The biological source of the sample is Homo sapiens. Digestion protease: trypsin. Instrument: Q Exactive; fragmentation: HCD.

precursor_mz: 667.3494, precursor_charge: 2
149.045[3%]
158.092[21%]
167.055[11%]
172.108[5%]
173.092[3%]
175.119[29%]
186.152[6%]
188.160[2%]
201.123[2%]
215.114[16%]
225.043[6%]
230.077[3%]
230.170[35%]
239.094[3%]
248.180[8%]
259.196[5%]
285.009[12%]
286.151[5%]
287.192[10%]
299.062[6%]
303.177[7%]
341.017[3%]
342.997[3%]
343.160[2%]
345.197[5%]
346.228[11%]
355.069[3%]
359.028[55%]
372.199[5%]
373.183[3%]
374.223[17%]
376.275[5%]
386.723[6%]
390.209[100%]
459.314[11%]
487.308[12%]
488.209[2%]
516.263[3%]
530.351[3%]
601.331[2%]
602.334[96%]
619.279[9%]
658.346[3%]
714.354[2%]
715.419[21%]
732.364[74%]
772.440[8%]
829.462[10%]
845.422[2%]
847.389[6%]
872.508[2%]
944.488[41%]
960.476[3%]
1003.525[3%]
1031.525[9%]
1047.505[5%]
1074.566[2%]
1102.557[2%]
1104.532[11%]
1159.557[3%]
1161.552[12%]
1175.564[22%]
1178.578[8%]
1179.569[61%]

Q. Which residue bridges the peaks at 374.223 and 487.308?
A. That is a gap of 113.085, so it matches leucine or isoleucine (L/I) (residue mass 113.084).

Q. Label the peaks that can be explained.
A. {"158.09": "y(1)-NH3+", "175.12": "y(1)+", "201.12": "internal SL", "215.11": "y(2)-NH3+", "230.08": "internal GGD", "230.17": "tag ion", "259.20": "a(1)+", "286.15": "y(3)-NH3+", "287.19": "b(1)+", "303.18": "y(3)+", "343.16": "internal DLGG", "346.23": "a(2)+", "372.20": "y(4)-H2O+", "373.18": "y(4)-NH3+", "374.22": "b(2)+", "390.21": "y(4)+", "459.31": "a(3)+", "487.31": "b(3)+", "488.21": "y(5)-NH3+", "602.33": "b(4)+", "619.28": "y(7)+", "658.35": "p-H2O++", "714.35": "y(8)-H2O+", "715.42": "b(5)+", "732.36": "y(8)+", "772.44": "b(6)+", "829.46": "b(7)+", "847.39": "y(9)+", "944.49": "b(8)+", "960.48": "y(10)+", "1003.53": "a(9)+", "1031.53": "b(9)+", "1047.51": "y(11)+", "1074.57": "a(10)+", "1102.56": "b(10)+"}

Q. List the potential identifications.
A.
1) [TMT6plex]-GSLDLGGDSAGR 99%

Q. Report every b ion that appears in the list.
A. b1, b2, b3, b4, b5, b6, b7, b8, b9 and b10.

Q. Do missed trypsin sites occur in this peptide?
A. None.

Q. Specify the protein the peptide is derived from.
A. Heterogeneous nuclear ribonucleoprotein U (HNRNPU, Q00839), residues 58 to 69.

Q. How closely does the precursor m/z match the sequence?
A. Calculation gives m/z 667.3491, hence an error of +0.4 ppm.